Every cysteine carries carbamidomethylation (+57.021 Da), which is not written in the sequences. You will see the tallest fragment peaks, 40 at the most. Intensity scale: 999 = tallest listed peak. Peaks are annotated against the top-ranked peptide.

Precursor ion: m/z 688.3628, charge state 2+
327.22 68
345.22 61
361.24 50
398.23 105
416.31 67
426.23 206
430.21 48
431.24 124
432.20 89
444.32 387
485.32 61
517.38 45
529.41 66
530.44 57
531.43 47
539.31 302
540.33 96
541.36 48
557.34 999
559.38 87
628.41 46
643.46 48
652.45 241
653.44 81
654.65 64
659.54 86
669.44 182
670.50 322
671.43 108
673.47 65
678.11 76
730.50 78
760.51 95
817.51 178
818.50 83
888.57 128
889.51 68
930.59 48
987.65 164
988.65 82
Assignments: a4 (361.24) | y3 (431.24) | y9-H2O^2 (485.32) | y4 (530.44) | b6 (559.38) | b7-H2O (628.41) | y5 (659.54) | y6 (730.50) | y7 (817.51) | y7 isotope (818.50) | y8 (930.59) | y9 (987.65) | y9 isotope (988.65)
Rank 1: GPAYGLSAEVK[+42.0106]NK - 0.40

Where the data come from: Material from Homo sapiens was analysed. The study compares the proteome of ruptured (ulcerated) regions of human carotid atherosclerotic plaques with stable plaque tissue from the same specimens, using the PROTOMAP approach. Sample details: material: carotid atherosclerotic plaque tissue; clinical group: carotid atherosclerosis; method: SDS-PAGE in-gel tryptic digest, label-free LC-MS/MS; fraction: gel band 15. Cleavage enzyme: trypsin. Tandem mass spectra were obtained by CID. MS2 resolution: low (0.5 m/z tolerance).